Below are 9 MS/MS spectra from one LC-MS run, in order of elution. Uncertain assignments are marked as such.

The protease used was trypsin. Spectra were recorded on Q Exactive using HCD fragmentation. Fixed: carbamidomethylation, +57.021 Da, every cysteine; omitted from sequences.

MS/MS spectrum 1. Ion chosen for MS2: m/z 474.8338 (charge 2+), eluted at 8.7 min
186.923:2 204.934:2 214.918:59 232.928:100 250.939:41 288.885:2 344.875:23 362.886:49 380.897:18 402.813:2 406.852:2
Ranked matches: no confident match

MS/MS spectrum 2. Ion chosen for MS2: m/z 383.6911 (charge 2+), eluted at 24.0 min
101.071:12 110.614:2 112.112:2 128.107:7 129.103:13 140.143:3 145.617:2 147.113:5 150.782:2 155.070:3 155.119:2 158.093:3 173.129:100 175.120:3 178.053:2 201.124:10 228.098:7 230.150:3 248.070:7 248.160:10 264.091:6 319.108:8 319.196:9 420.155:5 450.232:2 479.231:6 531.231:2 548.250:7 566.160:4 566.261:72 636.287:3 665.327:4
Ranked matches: {"TVSCATK": "98%"}
Annotated peaks: {"173.129": "a2", "566.261": "y5", "129.103": "y1-H2O", "201.124": "b2", "248.160": "y2", "319.196": "y3", "319.108": "int. SCA", "248.070": "int. SC", "548.250": "y5-H2O", "479.231": "y4", "420.155": "int. SCAT", "147.113": "y1", "665.327": "y6", "230.150": "y2-H2O"}

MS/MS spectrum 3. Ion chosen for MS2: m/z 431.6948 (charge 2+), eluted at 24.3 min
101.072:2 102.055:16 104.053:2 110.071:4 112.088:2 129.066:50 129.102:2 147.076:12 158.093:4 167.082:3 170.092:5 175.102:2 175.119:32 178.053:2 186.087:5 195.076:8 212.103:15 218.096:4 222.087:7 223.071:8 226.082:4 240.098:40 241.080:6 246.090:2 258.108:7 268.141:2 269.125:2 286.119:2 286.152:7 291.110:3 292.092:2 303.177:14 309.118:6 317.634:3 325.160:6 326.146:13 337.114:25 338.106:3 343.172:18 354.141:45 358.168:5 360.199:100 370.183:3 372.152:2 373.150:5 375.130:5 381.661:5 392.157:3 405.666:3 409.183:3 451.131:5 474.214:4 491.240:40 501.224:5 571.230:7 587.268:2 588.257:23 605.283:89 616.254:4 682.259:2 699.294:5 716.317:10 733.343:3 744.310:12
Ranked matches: {"EQNMGQR": "98%"}
Annotated peaks: {"360.199": "y3", "605.283": "y5", "354.141": "b3-H2O", "491.240": "y4", "240.098": "b2-H2O", "175.119": "y1", "588.257": "y5-NH3", "343.172": "y3-NH3", "102.055": "a1", "303.177": "y2", "716.317": "y6-NH3", "258.108": "b2", "286.152": "y2-NH3", "241.080": "b2-NH3", "186.087": "int. GQ", "218.096": "int. NM-CO", "474.214": "y4-NH3", "158.093": "y1-NH3", "733.343": "y6", "101.072": "imm(Q)", "104.053": "imm(M)", "112.088": "imm(R-NH3)", "246.090": "int. NM", "372.152": "b3"}

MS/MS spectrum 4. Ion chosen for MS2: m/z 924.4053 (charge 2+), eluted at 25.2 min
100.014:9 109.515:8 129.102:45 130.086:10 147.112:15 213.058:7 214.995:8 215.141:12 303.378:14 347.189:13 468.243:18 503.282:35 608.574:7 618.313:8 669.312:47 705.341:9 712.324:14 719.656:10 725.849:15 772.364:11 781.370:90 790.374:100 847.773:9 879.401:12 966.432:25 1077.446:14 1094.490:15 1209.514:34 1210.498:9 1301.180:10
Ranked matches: no peptide assigned

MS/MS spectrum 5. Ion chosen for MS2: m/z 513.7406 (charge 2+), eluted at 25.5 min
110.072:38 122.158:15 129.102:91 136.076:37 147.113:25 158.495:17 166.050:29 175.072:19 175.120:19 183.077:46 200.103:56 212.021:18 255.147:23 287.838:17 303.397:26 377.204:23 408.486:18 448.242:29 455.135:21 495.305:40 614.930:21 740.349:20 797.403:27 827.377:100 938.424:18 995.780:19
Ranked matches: {"AQSYEATEK": "95%"}
Annotated peaks: {"827.377": "y7", "129.102": "y1-H2O", "200.103": "b2", "183.077": "b2-NH3", "136.076": "imm(Y)", "448.242": "y4", "147.113": "y1", "377.204": "y3", "740.349": "y6"}

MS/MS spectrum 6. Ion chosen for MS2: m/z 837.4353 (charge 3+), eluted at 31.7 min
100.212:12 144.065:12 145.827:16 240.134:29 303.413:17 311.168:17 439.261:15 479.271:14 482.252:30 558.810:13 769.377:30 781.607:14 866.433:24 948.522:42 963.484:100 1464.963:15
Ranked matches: {"AQAKPAAAPAAPAAATSTPPPPNNEAK": "60%"}
Annotated peaks: {"963.484": "y9", "948.522": "b11", "769.377": "y7", "240.134": "b5-NH3++", "866.433": "y8", "311.168": "b7-NH3++", "558.810": "b13++"}

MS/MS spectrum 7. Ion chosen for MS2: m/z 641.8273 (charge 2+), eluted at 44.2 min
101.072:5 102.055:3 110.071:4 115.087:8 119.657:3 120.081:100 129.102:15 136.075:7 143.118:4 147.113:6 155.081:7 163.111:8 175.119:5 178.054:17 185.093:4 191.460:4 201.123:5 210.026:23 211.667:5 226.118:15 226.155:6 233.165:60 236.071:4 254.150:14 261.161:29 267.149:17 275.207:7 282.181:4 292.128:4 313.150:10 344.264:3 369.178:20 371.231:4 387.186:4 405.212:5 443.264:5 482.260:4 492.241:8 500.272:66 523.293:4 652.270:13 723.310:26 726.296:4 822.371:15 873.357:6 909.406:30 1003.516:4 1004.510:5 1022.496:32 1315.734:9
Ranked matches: {"FILSVACSGNSK": "99%"}
Annotated peaks: {"120.081": "imm(F)", "233.165": "a2", "1022.496": "y10", "909.406": "y9", "261.161": "b2", "723.310": "y7", "822.371": "y8", "129.102": "y1-H2O", "652.270": "y6", "492.241": "y5", "147.113": "y1", "405.212": "y4", "443.264": "b4-H2O", "201.123": "int. LS", "371.231": "int. LSVA"}

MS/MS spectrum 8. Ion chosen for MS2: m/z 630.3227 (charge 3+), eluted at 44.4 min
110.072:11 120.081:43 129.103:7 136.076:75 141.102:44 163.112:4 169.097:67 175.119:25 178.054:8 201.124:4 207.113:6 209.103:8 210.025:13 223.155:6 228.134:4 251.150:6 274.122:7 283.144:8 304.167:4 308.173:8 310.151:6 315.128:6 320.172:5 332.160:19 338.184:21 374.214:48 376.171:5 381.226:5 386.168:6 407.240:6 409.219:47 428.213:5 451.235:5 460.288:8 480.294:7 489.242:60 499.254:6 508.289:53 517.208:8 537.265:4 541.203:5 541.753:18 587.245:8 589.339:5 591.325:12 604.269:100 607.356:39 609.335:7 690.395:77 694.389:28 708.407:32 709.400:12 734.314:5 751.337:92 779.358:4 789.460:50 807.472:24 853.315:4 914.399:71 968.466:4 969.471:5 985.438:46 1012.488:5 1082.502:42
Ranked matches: unidentified

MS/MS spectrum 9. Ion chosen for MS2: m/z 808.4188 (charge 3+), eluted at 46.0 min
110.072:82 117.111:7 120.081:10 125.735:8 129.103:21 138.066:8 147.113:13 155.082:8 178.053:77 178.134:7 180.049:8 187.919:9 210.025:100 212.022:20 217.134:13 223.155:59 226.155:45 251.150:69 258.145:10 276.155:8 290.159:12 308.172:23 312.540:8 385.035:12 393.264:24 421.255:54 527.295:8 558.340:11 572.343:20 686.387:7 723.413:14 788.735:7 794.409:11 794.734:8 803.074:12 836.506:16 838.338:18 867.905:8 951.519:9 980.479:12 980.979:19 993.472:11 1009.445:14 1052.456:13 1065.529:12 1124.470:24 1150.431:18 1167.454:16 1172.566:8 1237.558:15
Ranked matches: not identified